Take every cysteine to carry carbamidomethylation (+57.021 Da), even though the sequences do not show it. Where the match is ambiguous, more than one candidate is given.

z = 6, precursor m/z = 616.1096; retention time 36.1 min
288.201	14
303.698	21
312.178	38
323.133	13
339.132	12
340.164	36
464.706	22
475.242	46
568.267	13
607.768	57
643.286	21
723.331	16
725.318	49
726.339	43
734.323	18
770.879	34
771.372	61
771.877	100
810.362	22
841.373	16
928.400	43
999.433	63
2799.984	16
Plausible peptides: {"NIDHQDSKEVENGMPQNLDNQASQASDNHYHR": "90%"}
Modifications: none | Molecular formula: C149H227N51O58S | Calculated mass: 3690.6102 Da | Precursor error: +1.0 ppm | Protein's organism: Streptococcus mutans | Precursor neutral mass: 3690.614 Da | Order taken from the database: N1-Q21, S23-Q24, N28-H29, H31-R32
Annotated peaks: 999.433 [y8]; 607.768 [y10(2+)]; 725.318 [b13-NH3(2+)]; 475.242 [y3]; 928.400 [y7]; 726.339 [y5]; 312.178 [y2]; 340.164 [internal PQN]; 464.706 [y7(2+)]; 643.286 [y11(2+)]; 841.373 [y6]

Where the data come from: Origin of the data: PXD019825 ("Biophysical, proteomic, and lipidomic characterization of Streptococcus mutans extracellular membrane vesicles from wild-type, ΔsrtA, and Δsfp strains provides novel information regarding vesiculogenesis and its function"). The sample originates from Streptococcus mutans serotype C. Proteins were digested with trypsin. Source instrument: Q Exactive HF.